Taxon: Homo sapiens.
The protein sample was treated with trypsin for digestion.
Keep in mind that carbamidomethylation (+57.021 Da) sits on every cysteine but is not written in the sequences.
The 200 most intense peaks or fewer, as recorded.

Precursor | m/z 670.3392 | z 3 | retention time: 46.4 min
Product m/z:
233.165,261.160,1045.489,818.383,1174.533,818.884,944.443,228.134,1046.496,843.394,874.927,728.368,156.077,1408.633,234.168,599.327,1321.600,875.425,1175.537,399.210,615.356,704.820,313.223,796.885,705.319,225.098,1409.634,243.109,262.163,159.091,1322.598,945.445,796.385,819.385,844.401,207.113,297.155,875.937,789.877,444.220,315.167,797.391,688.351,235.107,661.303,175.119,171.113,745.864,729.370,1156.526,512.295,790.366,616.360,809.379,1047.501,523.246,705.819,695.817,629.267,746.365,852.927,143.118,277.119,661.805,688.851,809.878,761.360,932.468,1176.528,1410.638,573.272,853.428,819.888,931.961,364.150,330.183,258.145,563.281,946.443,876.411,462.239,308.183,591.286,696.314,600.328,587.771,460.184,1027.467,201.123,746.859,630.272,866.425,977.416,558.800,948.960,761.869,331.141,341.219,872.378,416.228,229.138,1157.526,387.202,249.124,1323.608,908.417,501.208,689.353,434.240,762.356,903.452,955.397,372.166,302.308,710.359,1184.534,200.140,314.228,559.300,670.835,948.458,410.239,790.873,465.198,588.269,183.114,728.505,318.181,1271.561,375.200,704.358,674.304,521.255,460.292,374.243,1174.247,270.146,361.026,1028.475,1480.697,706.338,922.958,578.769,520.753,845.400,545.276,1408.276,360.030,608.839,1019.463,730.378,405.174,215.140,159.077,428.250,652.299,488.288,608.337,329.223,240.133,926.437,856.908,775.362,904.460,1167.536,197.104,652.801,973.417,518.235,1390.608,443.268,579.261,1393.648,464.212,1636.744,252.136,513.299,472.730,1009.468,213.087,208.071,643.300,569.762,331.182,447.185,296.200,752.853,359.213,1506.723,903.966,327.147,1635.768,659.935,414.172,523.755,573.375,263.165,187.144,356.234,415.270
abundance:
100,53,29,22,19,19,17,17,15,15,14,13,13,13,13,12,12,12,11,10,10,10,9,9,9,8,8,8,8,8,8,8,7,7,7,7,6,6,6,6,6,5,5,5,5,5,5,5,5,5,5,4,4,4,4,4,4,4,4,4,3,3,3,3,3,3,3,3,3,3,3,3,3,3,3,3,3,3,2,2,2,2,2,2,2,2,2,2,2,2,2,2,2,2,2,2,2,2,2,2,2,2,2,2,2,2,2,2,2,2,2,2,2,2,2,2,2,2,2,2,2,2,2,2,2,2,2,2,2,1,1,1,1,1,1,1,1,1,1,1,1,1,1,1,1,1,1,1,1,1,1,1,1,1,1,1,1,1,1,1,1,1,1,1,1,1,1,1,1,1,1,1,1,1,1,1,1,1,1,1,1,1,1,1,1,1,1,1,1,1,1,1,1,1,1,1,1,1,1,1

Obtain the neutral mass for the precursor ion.
2007.996 Da; that is (m/z − 1.00728) times 3.

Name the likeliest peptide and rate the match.
LFIGGLSFETTDESLRSH
Confidence: 99%
Competing matches: none in contention

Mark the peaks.
ion	m/z
a2	233.165
b2	261.160
y9	1045.489
y15(2+)	818.383
y10	1174.533
y15(2+) iso1	818.884
y8	944.443
IGG internal	228.134
y9 iso1	1046.496
y7	843.394
y16(2+)	874.927
y6	728.368
y1	156.077
y12	1408.633
a2 iso1	234.168
y5	599.327
y11	1321.600
y16(2+) iso1	875.425
y10 iso1	1175.537
y3	399.210
y12(2+)	704.820
y12(2+) iso1	705.319
y2-H2O	225.098
y12 iso1	1409.634
y2	243.109
b2 iso1	262.163
y11 iso1	1322.598
y8 iso1	945.445
y15(2+) iso2	819.385
y7 iso1	844.401
SF-CO internal	207.113
y14(2+)	789.877
GGLS internal	315.167
SF internal	235.107
y11(2+)	661.303
IG internal	171.113
y6 iso1	729.370
y10-H2O	1156.526
y4	512.295
y15-H2O(2+)	809.379
y9 iso2	1047.501
y9(2+)	523.246
y12(2+) iso2	705.819
y12-H2O(2+)	695.817
IG-CO internal	143.118
FE internal	277.119
y11(2+) iso1	661.805
y15-H2O(2+) iso1	809.878
y13(2+)	761.360
y12 iso2	1410.638
y15(2+) iso3	819.888
SFE internal	364.150
GLS internal	258.145
y8 iso2	946.443
y12-H2O(2+) iso1	696.314
y5 iso1	600.328
y10(2+)	587.771
LS internal	201.123
y17(2+) iso1	948.960
IGGL internal	341.219
IGG internal iso1	229.138
y10-H2O iso1	1157.526
FE-CO internal	249.124
y11 iso2	1323.608
y6-H2O	710.359
y17(2+)	948.458
SFET internal	465.198
y10(2+) iso1	588.269
LS-H2O internal	183.114
FIG internal	318.181
FIGG internal	375.200
a5	460.292
b3	374.243
y10-H2O(2+)	578.769
y7 iso2	845.400
y6 iso2	730.378
y11-H2O(2+)	652.299
b5	488.288
GLS-H2O internal	240.133
y8-H2O	926.437
y11-H2O(2+) iso1	652.801
y10-NH3(2+)	579.261
y8-NH3(2+)	464.212
y4 iso1	513.299
y13-NH3(2+)	752.853
y15	1635.768
b2 iso2	263.165
b3-H2O	356.234